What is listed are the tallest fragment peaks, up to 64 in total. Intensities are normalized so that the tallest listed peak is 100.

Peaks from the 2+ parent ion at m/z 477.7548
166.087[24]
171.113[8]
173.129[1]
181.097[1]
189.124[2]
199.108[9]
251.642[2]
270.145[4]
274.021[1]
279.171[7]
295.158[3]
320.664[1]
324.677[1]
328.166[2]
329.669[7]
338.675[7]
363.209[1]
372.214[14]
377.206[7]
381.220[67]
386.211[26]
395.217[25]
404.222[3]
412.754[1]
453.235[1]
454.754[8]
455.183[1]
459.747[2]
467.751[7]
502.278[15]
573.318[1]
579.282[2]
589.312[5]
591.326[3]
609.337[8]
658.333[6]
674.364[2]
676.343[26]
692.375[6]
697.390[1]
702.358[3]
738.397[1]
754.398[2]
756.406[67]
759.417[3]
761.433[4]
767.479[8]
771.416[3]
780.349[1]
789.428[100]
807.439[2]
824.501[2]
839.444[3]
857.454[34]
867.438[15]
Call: PTFRSSLF [0.99]
Modifications: none
Formula: C45H67N11O12
Theoretical neutral mass: 953.4971 Da
Mass error: -2.1 ppm
Intensity explained: 70%
Cleavages seen: 7 of 7
Protein's organism: Homo sapiens
Residues whose order the peaks leave open: none
Ions assigned: {"166.09": "y1", "171.11": "a2", "181.10": "b2-H2O", "199.11": "b2", "251.64": "b4²⁺", "279.17": "y2", "295.16": "b5²⁺", "328.17": "b3-H2O", "329.67": "b6-H2O²⁺", "338.68": "b6²⁺", "386.21": "b7-H2O²⁺", "395.22": "b7²⁺", "453.24": "y4", "502.28": "b4", "589.31": "b5", "591.33": "y5-H2O", "609.34": "y5", "658.33": "b6-H2O", "676.34": "b6", "738.40": "y6-H2O", "756.41": "y6", "761.43": "a7", "771.42": "b7-H2O", "789.43": "b7", "839.44": "y7-H2O", "857.45": "y7"}

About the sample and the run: Organism(s): Homo sapiens. No enzymatic digestion preceded the measurement of these peptides. The spectra were recorded with CID fragmentation.